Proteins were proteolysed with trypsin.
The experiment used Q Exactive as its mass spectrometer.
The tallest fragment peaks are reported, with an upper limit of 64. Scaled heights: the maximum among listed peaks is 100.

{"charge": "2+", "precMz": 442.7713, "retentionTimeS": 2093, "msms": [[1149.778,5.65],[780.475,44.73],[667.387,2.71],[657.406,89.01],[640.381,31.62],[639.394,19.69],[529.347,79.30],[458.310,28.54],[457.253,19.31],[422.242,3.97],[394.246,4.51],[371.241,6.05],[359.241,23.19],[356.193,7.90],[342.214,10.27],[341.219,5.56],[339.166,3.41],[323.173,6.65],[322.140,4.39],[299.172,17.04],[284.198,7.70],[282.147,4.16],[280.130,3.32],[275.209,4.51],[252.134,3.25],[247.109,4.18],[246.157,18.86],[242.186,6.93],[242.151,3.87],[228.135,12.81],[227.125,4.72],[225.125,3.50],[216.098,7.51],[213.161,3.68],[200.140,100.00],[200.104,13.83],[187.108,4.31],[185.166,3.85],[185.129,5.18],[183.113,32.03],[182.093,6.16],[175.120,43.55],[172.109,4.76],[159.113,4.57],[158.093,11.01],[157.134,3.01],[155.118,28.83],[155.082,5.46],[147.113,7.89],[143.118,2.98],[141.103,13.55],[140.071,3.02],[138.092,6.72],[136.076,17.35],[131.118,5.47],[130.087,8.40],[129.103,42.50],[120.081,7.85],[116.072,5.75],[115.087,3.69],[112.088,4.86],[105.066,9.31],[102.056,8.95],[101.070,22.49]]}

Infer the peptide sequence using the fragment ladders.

Since the precursor at m/z 442.7713 has charge 2+, its neutral mass is 883.528 Da.

The y ladder begins at 19.018 (water plus a proton) and is read from the C-terminus:
y1 175.120: +156.102 = R
y2 246.157: +71.037 = A
y3 359.241: +113.084 = L/I
y4 458.310: +99.069 = V
y5 529.347: +71.037 = A
y6 657.406: +128.059 = Q
Intact peptide (MH+) less the final y ion: 227.13 = maybe A + R, or L/I + N, or Q + V; order not shown

Beginning at a proton (1.007), read the b ions from the N-terminus:
b2 228.135: +227.128 = maybe A + R, or L/I + N, or Q + V; order not shown
b3 356.193: +128.058 = Q

Partial sequence: {227.128}QAVLAR. I and L are not distinguished.

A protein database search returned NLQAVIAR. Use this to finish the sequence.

227.128 Da is NL, whose residues add up to 227.127.
Peptide mass: 883.524 Da (calculated).

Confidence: 99%
Peaks accounted for:
- 101.070: immonium Q
- 112.088: immonium R-NH3
- 157.134: int(IA-CO)
- 158.093: y1-NH3
- 172.109: int(QA-CO)
- 175.120: y1
- 185.129: int(IA)
- 185.166: int(VI-CO)
- 200.104: int(QA)
- 200.140: a2
- 213.161: int(VI)
- 228.135: b2
- 242.151: int(LQ)
- 246.157: y2
- 284.198: int(AVI)
- 299.172: int(QAV)
- 339.166: b3-NH3
- 342.214: y3-NH3
- 356.193: b3
- 359.241: y3
- 458.310: y4
- 529.347: y5
- 640.381: y6-NH3
- 657.406: y6